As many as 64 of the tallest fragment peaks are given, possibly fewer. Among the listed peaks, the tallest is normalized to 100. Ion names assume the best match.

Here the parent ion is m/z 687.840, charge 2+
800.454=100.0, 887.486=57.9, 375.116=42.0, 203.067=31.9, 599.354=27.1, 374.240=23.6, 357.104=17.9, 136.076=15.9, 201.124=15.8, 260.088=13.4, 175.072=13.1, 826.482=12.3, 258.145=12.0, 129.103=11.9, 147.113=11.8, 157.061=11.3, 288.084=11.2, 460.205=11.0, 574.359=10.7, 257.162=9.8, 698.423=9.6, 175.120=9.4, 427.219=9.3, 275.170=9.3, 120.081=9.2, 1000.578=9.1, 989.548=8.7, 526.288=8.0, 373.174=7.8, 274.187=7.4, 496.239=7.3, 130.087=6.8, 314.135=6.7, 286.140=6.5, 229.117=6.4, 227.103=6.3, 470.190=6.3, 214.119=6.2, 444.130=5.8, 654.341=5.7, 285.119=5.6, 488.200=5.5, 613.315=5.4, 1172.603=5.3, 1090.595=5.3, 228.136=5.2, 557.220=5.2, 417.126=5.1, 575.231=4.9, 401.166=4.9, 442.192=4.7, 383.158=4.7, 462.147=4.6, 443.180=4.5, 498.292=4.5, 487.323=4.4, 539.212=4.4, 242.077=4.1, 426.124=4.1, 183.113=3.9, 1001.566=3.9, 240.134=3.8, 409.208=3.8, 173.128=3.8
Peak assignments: 147.113 y1 +K, 275.170 y2 +Q, 374.240 y3 +V, 487.323 y4 +I, 574.359 y5 +S, 800.454 y7 +PE, 887.486 y8 +S, 1000.578 y9 +L, 203.067 b2 +SD, 260.088 b3 +G, 375.116 b4 +D, 488.200 b5 +L, 575.231 b6 +S, 129.103 y1-H2O, 130.087 y1-NH3, 257.162 y2-H2O, 258.145 y2-NH3, 242.077 b3-H2O, 357.104 b4-H2O, 470.190 b5-H2O, 557.220 b6-H2O, 175.072 a2, 460.205 a5, 173.128 internal-LS-CO, 183.113 internal-LS-H2O, 201.124 internal-LS, 227.103 internal-PE, 228.136 internal-VQ, 229.117 internal-DL, 286.140 internal-GDL, 288.084 internal-DGD, 314.135 internal-SPE, 373.174 internal-GDLS, 401.166 internal-DGDL, 427.219 internal-LSPE, 526.288 internal-PESIV
Suggested sequence: SDGDLSPESIVQK (confidence 99%)
Modifications: none
Elemental formula: C57H95N15O24
Cleavages seen: 10 of 12
Protein: Uncharacterized protein (SMACR_08461, A0A8S8ZEN4)
Protein positions: 138-150
Taxon: Sordaria macrospora
Measured neutral mass: 1373.665 Da

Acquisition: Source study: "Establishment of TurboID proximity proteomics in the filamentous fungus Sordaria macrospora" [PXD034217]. Organism of origin: Sordaria macrospora. The sample: material: mycelium; medium: Sordaria Westergaard's medium with 50 nM biotin and 40 mg/L arginine; time: 4 days growth; treatment: biotin boost 10 µM, 30 min; extract: biotin affinity purification (Strep-Tactin). Proteins were subjected to digestion with trypsin. Instrument | Q Exactive HF. Multiply charged fragments may be listed at their singly charged m/z, since the data were charge-deconvoluted.